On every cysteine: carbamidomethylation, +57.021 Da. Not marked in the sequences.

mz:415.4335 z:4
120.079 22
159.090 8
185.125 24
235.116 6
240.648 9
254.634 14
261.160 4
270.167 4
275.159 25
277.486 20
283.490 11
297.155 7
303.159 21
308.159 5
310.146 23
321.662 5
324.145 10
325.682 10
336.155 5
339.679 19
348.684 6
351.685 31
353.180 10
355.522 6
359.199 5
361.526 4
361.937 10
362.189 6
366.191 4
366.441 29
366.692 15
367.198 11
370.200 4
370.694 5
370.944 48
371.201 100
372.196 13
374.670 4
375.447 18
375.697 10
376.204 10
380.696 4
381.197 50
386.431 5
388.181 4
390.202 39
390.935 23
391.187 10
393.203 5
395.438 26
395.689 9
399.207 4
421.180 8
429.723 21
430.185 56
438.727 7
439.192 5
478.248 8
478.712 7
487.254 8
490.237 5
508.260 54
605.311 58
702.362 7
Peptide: FR(+10)R(+10)S(ph)ET(ph)PPHWR(+10), probability 99%
Elemental formula: C48[13C]18H99N11[15N]12O22P2; Precursor mass error: -0.6 ppm; Taxon: Homo sapiens; Measured neutral mass: 1657.705 Da; Stretches of unproven order: F1-R3, E5-T6
What each peak is:
120.079  imm(F)
159.090  imm(W)
185.125  y1
235.116  int(PH)
240.648  b3²⁺
254.634  y3²⁺
275.159  b4-H3PO4²⁺
297.155  b2-NH3
303.159  y4²⁺
324.145  b4²⁺
339.679  b5-H3PO4²⁺
351.685  y5²⁺
371.201  y2
390.935  parent-H3PO4⁴⁺
391.187  parent-H3PO4⁴⁺ iso1
393.203  y6-H3PO4²⁺
478.712  b7-H3PO4²⁺
508.260  y3
605.311  y4
702.362  y5

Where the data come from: The sample analysed here came from Homo sapiens. Spectra were acquired on Orbitrap Fusion.